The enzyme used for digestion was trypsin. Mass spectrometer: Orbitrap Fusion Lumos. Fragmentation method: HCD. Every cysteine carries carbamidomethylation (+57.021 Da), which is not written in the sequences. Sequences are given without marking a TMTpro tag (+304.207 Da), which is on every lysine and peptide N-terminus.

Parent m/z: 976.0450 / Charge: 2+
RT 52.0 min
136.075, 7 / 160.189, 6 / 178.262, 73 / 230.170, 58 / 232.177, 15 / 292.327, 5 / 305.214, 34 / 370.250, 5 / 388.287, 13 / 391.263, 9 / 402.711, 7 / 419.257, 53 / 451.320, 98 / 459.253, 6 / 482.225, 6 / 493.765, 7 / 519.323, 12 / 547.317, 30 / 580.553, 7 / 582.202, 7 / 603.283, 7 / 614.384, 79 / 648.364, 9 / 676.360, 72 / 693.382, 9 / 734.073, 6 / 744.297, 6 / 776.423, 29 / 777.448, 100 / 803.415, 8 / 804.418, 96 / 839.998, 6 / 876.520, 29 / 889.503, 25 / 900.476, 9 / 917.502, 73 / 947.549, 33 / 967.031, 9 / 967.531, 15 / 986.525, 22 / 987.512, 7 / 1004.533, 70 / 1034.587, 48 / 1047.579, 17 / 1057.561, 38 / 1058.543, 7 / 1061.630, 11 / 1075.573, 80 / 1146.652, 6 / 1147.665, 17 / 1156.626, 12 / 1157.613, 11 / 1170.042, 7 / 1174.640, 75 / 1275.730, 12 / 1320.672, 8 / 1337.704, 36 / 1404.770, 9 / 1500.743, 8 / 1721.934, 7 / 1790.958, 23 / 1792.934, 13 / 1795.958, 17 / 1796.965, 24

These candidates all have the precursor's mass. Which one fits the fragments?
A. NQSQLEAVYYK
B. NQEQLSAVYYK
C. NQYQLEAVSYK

B, which is NQEQLSAVYYK. The b and y ion matches total 13 for A, 18 for B and 7 for C.

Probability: 0.99
Peak labels: 777.45 = y3; 451.32 = y1; 804.42 = b4; 1075.57 = b7; 614.38 = y2; 1174.64 = b8; 917.50 = b5; 676.36 = b3; 1004.53 = b6; 419.26 = b1; 1034.59 = y6; 1057.56 = b7-H2O; 1337.70 = b9; 305.21 = tag ion; 947.55 = y5; 547.32 = b2; 776.42 = a4; 876.52 = y4; 889.50 = a5; 986.53 = b6-H2O; 1147.67 = y7; 1047.58 = a7; 967.53 = precursor-NH3(2+); 519.32 = a2; 1275.73 = y8; 1156.63 = b8-H2O; 1157.61 = b8-NH3; 967.03 = precursor-H2O(2+); 391.26 = a1; 648.36 = a3; 1404.77 = y9; 900.48 = b5-NH3; 1320.67 = b9-NH3; 987.51 = b6-NH3; 136.08 = imm(Y); 1058.54 = b7-NH3; 1146.65 = a8